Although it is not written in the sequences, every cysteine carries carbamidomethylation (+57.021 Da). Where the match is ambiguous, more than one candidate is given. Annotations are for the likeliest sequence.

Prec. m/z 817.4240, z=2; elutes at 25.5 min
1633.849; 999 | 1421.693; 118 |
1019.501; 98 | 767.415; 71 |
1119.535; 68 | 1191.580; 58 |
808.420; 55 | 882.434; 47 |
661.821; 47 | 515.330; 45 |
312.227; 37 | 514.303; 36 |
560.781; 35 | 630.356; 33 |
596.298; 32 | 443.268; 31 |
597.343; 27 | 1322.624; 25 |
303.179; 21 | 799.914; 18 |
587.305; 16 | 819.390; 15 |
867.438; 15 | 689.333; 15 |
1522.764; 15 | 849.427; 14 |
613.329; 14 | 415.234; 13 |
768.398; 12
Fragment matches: y2 303.179, b3 312.227, b4 443.268, b5 514.303, y4 515.330, y9(2+) 560.781, y10(2+) 596.298, b6-18 597.343, y5-17 613.329, y5 630.356, y11(2+) 661.821, y6 767.415, prec-18(2+) 808.420, b8-18 849.427, b8 867.438, y7 882.434, y8 1019.501, b10 1119.535, y10 1191.580, y11 1322.624, y12 1421.693, prec 1633.849
Interpretation: IVVMATHDHDLVQR (prob. 99%)
Theoretical neutral mass: 1632.8406 Da
Species: Caulobacter vibrioides
Residues whose order the peaks leave open: I1-V2, L11-V12, Q13-R14

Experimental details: The material is from Caulobacter vibrioides NA1000. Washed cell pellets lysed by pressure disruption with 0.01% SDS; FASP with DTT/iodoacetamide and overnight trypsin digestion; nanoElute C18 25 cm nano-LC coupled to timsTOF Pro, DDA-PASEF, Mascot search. Conditions of this sample: strain: NA1000; material: whole cells. Proteolysis was carried out with trypsin. These spectra were measured on timsTOF Pro.